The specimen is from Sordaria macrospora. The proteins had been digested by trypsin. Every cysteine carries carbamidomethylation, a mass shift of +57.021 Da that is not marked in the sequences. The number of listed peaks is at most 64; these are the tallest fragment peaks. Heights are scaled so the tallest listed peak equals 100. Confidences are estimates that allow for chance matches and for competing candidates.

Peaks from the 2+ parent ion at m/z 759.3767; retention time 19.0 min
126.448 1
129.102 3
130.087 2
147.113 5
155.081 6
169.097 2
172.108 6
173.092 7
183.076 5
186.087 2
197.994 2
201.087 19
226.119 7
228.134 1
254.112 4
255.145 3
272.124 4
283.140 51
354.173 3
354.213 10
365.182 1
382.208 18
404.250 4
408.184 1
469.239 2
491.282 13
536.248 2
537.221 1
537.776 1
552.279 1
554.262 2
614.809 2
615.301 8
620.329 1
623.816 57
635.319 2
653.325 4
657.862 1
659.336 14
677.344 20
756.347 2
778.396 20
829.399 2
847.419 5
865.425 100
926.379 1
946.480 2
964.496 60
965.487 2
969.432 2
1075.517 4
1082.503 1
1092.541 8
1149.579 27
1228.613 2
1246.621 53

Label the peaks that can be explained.
147.11 is y1 +K, 404.25 is y4 +GSI, 491.28 is y5 +S, 620.33 is y6 +E, 677.34 is y7 +G, 778.40 is y8 +T, 865.43 is y9 +S, 964.50 is y10 +V, 1092.54 is y11 +Q, 1149.58 is y12 +G, 1246.62 is y13 +P, 623.82 is y13(2+), 659.34 is y14(2+) +A, 201.09 is b2 +EA, 272.12 is b3 +A, 554.26 is b6 +PGQ, 653.33 is b7 +V, 129.10 is y1-18, 130.09 is y1-17, 847.42 is y9-18, 946.48 is y10-18, 1075.52 is y11-17, 537.78 is y11-18(2+), 1228.61 is y13-18, 614.81 is y13-18(2+), 615.30 is y13-17(2+), 183.08 is b2-18, 254.11 is b3-18, 408.18 is b5-18, 536.25 is b6-18, 635.32 is b7-18, 173.09 is a2, 155.08 is internal PG, 169.10 is internal AP, 186.09 is internal GQ, 226.12 is internal APG, 228.13 is internal QV, 283.14 is internal PGQ, 382.21 is internal PGQV, 469.24 is internal PGQVS

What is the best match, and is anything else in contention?
EAAPGQVSTGESGSIK
Estimated probability: 99%